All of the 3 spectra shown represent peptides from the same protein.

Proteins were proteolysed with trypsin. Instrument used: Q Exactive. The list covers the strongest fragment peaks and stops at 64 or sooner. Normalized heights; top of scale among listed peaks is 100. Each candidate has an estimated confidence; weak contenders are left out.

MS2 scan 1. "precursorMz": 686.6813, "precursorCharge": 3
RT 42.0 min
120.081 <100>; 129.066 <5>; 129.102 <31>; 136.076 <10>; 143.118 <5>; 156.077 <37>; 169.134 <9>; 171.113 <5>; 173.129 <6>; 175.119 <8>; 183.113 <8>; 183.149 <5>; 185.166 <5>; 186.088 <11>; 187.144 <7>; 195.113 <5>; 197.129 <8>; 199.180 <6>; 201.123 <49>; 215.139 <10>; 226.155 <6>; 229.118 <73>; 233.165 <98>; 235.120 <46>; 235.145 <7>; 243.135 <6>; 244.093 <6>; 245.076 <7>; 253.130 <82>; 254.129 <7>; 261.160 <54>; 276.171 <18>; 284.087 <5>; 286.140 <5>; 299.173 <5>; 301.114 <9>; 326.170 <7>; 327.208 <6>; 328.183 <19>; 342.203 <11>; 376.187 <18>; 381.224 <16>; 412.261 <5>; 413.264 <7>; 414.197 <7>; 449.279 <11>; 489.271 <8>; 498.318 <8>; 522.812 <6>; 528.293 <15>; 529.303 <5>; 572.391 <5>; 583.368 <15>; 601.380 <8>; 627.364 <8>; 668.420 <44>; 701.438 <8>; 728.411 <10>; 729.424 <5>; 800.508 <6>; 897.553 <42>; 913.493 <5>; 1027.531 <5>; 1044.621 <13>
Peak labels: 120.081 [F immonium]; 143.118 [internal LG-CO]; 156.077 [y1]; 171.113 [internal LG]; 173.129 [internal TV-CO]; 183.113 [internal TV-H2O]; 186.088 [internal GQ]; 201.123 [internal TV]; 226.155 [internal KP]; 229.118 [internal LD]; 233.165 [a2]; 235.120 [y2-H2O]; 244.093 [internal QD]; 245.076 [internal DE]; 253.130 [y2]; 261.160 [b2]; 276.171 [internal FK]; 286.140 [internal DLG]; 299.173 [internal LGQ]; 301.114 [internal GQD]; 342.203 [internal LDL]; 376.187 [internal FLD]; 381.224 [y3]; 414.197 [internal DLGQ]; 489.271 [b4]; 528.293 [y4]; 627.364 [y5]; 728.411 [y6]; 913.493 [y8]; 1027.531 [y9]
Assignment: LFLDLGQDENGQTVFKPH, 0.99

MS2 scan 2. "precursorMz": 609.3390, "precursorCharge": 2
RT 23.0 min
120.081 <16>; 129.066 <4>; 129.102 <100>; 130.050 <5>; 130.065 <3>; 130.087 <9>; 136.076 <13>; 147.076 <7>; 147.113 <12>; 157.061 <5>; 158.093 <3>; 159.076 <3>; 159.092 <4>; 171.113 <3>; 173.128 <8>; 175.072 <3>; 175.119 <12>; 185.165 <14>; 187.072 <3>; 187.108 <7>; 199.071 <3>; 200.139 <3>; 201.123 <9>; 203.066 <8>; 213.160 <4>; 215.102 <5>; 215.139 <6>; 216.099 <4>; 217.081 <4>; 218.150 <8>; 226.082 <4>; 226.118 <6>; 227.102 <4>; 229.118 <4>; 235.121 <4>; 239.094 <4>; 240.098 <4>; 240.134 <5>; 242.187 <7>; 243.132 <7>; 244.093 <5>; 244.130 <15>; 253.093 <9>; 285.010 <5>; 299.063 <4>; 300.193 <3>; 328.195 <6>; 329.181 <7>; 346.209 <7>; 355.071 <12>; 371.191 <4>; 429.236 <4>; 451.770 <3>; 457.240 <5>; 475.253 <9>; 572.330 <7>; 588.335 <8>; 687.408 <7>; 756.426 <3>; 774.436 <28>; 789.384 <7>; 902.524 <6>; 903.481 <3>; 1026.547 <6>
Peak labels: 129.102 [y1-H2O]; 130.087 [y1-NH3]; 147.113 [y1]; 175.072 [a2]; 200.139 [y2-H2O]; 201.123 [y2-NH3]; 203.066 [b2]; 218.150 [y2]; 300.193 [internal SVI]; 328.195 [y3-H2O]; 329.181 [y3-NH3]; 346.209 [y3]; 371.191 [internal IEQ]; 429.236 [internal SVIE]; 451.770 [y8^2+]; 457.240 [y4-H2O]; 475.253 [y4]; 588.335 [y5]; 687.408 [y6]; 756.426 [y7-H2O]; 774.436 [y7]; 902.524 [y8]
Assignment: SDLKSVIEQAK, 0.99

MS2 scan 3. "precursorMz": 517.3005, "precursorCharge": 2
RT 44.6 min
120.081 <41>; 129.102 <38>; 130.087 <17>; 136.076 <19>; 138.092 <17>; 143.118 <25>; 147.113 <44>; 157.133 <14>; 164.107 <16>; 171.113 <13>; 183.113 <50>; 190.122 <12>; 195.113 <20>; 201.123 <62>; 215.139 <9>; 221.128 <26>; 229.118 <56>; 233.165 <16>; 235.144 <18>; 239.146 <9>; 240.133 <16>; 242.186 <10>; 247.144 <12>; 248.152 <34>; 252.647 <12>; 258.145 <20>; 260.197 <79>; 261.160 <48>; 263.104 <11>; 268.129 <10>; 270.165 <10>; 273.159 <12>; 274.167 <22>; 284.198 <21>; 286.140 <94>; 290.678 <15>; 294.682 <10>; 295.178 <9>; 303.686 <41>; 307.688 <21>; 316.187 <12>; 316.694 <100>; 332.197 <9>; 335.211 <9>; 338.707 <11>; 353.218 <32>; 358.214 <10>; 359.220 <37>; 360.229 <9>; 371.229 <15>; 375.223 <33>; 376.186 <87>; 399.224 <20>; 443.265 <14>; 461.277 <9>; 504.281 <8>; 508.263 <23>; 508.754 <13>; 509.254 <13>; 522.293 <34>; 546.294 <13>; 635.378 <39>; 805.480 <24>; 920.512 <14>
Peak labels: 120.081 [F immonium]; 129.102 [y1-H2O]; 130.087 [y1-NH3]; 147.113 [y1]; 201.123 [a2]; 229.118 [b2]; 242.186 [y2-H2O]; 252.647 [y4-H2O^2+]; 258.145 [a3]; 260.197 [y2]; 268.129 [b3-H2O]; 284.198 [internal GIL]; 286.140 [b3]; 371.229 [a4]; 375.223 [y3]; 376.186 [internal LFD]; 399.224 [b4]; 504.281 [y4-H2O]; 522.293 [y4]; 635.378 [y5]; 805.480 [y7]; 920.512 [y8]
Assignment: LDGILFDIK, 0.99

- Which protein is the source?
  Uncharacterized protein (AA0117_g10769, A0A177DVY5, Alternaria alternata).

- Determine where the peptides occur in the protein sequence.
  SDLKSVIEQAK (70-80), LFLDLGQDENGQTVFKPH (481-498), LDGILFDIK (691-699).

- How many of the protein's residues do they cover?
  They account for 38 of the protein's 992 residues (4%).